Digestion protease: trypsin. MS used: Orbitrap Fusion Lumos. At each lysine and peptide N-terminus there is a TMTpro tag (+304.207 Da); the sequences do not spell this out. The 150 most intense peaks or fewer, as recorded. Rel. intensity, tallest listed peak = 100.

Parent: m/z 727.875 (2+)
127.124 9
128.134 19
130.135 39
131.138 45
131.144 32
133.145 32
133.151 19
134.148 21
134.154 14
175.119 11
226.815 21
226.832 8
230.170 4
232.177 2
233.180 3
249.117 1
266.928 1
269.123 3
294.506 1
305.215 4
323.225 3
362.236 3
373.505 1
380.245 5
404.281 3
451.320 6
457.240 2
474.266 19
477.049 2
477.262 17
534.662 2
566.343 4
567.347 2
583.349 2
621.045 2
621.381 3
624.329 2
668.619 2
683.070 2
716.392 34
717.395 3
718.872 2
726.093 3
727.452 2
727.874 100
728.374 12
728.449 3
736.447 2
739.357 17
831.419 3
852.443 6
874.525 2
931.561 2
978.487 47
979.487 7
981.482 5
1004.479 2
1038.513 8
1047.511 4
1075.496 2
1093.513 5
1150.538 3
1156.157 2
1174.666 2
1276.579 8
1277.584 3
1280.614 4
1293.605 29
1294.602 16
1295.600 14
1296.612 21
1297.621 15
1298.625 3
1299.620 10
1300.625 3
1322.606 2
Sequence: GN(+0.98)FDLEGLER, probability 99%
Mods: deamidation on N2 | Intensity explained: 69% | Cleavages seen: 8 of 9 | Order taken from the database: L8-E9
Explained peaks: 175.12 -> y1, 474.27 -> y4, 716.39 -> y6, 831.42 -> y7, 978.49 -> y8, 1093.51 -> y9, 362.24 -> b1, 477.26 -> b2, 624.33 -> b3, 739.36 -> b4, 852.44 -> b5, 981.48 -> b6, 1038.51 -> b7, 457.24 -> y4-NH3, 1075.50 -> y9-H2O, 718.87 -> prec-H2O++, 727.87 -> prec++, 305.22 -> intact tag, 127.12 -> reporter ion, 128.13 -> reporter ion, 130.14 -> reporter ion, 131.14 -> reporter ion, 131.14 -> reporter ion, 133.15 -> reporter ion, 133.15 -> reporter ion, 134.15 -> reporter ion, 134.15 -> reporter ion, 717.40 -> y6 isotope, 728.37 -> prec++ isotope, 979.49 -> y8 isotope